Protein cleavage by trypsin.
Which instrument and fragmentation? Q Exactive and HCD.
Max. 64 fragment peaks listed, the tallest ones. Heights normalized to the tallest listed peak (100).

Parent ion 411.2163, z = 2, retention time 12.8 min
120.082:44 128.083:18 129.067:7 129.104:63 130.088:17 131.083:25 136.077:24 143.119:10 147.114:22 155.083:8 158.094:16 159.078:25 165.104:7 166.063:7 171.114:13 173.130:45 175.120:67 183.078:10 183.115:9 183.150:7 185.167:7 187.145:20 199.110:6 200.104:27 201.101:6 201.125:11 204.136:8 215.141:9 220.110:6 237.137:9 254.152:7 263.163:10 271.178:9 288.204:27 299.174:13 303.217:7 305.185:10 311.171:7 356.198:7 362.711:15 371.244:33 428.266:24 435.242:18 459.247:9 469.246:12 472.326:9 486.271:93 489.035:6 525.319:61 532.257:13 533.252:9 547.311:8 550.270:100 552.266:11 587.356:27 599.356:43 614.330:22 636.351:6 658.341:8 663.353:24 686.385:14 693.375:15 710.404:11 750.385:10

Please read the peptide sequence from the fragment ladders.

The precursor at m/z 411.2163, charge 2+, has a neutral mass of 820.418 Da.

y series, read from the C-terminus, starting from water plus a proton (19.018):
y1 175.120: +156.102 = R
y2 288.204: +113.084 = L/I
y3 435.242: +147.038 = M(+15.99)
y4 550.270: +115.028 = a mass that would fit D
y5 663.353: +113.083 = L/I
y6 750.385: +87.032 = S
The whole peptide (MH+) lies 71.04 above the last y ion, matching A

Sequence with mass gaps: ASL<gap 115.028>M[Oxidation]LR. Each L may be isoleucine.

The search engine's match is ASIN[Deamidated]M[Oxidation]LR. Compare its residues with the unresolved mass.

N[Deamidated] accounts for the 115.028 gap (calc. 115.027).
The whole peptide comes to 820.411 Da, against 820.418 measured.

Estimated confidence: almost certain, 99%
What each peak is: 175.120 y1+ +R | 288.204 y2+ +L | 435.242 y3+ +M[Oxidation] | 550.270 y4+ +N[Deamidated] | 663.353 y5+ +I | 750.385 y6+ +S | 159.078 b2+ +AS | 158.094 y1-NH3+ | 271.178 y2-NH3+ | 371.244 y3-CH4SO+ | 486.271 y4-CH4SO+ | 532.257 y4-H2O+ | 599.356 y5-CH4SO+ | 686.385 y6-CH4SO+ | 254.152 b3-H2O+ | 131.083 a2+